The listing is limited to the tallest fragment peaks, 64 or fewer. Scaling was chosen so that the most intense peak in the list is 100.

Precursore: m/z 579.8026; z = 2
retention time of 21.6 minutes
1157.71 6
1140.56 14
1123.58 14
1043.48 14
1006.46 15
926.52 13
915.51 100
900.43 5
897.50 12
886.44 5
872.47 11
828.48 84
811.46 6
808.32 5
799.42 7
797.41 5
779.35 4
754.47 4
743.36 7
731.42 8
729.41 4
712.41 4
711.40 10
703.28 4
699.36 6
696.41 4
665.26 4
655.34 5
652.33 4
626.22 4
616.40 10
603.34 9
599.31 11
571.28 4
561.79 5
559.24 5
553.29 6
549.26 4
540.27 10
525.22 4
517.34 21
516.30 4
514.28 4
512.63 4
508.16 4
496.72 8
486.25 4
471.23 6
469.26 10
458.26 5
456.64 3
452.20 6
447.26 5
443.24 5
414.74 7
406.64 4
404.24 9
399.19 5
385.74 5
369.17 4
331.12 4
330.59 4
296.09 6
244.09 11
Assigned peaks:
  517.34 y5
  616.40 y6
  731.42 y7
  828.48 y8
  414.74 y8(2+)
  915.51 y9
  458.26 y9(2+)
  244.09 b2
  331.12 b3
  811.46 y8-NH3
  897.50 y9-H2O
  571.28 prec-NH3(2+)
First choice: DQSPDVLSAKV (99%)
Calculated mass: 1157.5928 Da
Precursor error: -1.9 ppm
Share of listed intensity explained: 45%
Bonds covered: 5 of 10
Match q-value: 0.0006
Termini: one end was not made by the enzyme
Order taken from the database: D1-Q2, L7-V11

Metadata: Sample origin: Sus scrofa domesticus. Peptides were generated by digestion with trypsin. The instrument in this experiment was timsTOF HT.